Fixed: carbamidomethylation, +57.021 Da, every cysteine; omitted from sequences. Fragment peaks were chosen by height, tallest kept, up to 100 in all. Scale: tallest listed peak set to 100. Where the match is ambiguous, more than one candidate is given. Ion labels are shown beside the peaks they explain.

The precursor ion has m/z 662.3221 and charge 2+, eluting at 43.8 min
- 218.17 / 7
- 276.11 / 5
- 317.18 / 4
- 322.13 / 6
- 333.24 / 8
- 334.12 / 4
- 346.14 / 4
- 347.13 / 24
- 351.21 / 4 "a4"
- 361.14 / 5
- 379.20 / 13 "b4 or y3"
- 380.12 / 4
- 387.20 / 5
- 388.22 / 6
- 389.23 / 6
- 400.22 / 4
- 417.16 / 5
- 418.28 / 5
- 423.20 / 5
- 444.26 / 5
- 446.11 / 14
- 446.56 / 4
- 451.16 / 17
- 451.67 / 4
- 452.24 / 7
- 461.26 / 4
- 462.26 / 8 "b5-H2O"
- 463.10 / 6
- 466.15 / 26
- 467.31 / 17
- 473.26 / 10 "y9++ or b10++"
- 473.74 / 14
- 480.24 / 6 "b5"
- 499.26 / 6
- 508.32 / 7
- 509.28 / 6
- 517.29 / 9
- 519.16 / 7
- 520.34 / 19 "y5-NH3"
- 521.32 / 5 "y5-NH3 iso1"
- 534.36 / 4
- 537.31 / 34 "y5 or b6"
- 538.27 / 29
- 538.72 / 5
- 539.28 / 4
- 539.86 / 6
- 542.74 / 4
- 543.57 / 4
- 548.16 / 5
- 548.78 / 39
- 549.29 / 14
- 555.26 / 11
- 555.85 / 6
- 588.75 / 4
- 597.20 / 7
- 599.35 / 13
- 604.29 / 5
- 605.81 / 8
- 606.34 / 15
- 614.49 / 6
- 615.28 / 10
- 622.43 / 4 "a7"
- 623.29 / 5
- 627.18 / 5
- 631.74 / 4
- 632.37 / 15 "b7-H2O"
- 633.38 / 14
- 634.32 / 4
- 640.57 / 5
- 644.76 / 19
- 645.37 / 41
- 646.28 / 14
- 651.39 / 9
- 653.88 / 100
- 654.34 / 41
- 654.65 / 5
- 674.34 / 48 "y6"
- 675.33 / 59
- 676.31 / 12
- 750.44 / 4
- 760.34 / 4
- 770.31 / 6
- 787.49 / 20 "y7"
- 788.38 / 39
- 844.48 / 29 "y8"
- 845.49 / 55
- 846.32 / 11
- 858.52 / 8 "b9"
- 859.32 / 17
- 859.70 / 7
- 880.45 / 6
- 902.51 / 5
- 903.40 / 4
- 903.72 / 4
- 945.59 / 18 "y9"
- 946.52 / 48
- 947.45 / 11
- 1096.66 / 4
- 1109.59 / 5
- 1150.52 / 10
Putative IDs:
- GGTYTGIHASGFR, 99%
Modified residues: none; Elemental formula: C58H86N18O18; Theoretical neutral mass: 1322.6367 Da; Share of listed intensity explained: 19%; Protein: RNA helicase (AB1Y20_005435, A0AB34J456); Position in protein: 31-43; Measured neutral mass: 1322.630 Da; Residues whose order the peaks leave open: G1-Y4, H8-A9, S10-R13

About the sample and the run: The origin of the sample is Prymnesium parvum. Recorded for this sample: strain: 12B1; material: lyophilized cell pellet; extract: tryptic peptides (urea/SDS lysate). Proteolysis was carried out with trypsin. The peptide ions were fragmented by CID; the mass spectrometer was Orbitrap Fusion. Fragments were measured at unit resolution, so match them within 0.5 m/z.